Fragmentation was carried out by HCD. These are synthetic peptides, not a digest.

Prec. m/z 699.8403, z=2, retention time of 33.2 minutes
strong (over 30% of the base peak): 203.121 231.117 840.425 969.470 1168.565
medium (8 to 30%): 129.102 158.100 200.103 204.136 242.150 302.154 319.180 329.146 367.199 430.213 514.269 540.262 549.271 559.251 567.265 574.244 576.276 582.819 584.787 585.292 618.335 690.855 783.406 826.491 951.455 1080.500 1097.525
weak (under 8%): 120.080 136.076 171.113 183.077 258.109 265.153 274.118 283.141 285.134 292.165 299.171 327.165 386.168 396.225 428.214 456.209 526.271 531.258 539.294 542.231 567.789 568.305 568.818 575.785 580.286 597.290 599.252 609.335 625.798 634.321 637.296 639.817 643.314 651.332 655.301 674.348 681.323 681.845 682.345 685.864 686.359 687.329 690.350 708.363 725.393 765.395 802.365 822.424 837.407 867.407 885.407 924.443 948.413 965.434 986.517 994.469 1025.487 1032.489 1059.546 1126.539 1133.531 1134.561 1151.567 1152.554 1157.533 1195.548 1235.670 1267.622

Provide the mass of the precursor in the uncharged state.
Neutral mass: 1397.666 Da; formula: (m/z − 1.00728) × 2.

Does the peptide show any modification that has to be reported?
No reportable modification.

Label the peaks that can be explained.
204.136 = y2 +KG, 367.199 = y3 +Y, 514.269 = y4 +F, 686.359 = y6 +TA, 783.406 = y7 +P, 840.425 = y8 +G, 969.470 = y9 +E, 1097.525 = y10 +Q, 549.271 = y10++, 1168.565 = y11 +A, 584.787 = y11++, 1267.622 = y12 +V, 634.321 = y12++, 231.117 = b2 +MV, 302.154 = b3 +A, 430.213 = b4 +Q, 559.251 = b5 +E, 885.407 = b9, 1032.489 = b10 +F, 1195.548 = b11 +Y, 765.395 = y7-H2O, 822.424 = y8-H2O, 951.455 = y9-H2O, 1080.500 = y10-NH3, 540.262 = y10-H2O++, 575.785 = y11-H2O++, 576.276 = y11-NH3++, 542.231 = b5-NH3, 599.252 = b6-NH3, 867.407 = b9-H2O, 203.121 = a2, 531.258 = a5, 171.113 = int. VA, 200.103 = int. AQ, 258.109 = int. QE, 292.165 = int. YK, 299.171 = int. VAQ, 327.165 = int. GPTA, 329.146 = int. AQE, 386.168 = int. AQEG, 428.214 = int. VAQE, 120.080 = immonium F, 136.076 = immonium Y, 585.292 = y11++ M+1

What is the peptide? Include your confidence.
* MVAQEGPTAFYKG, probability 99%

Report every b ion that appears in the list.
b2, b3, b4, b5, b9, b10 and b11.

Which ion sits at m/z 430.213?
The ion b4 accounts for m/z 430.213: the first 4 residues (MVAQ), charge 1+.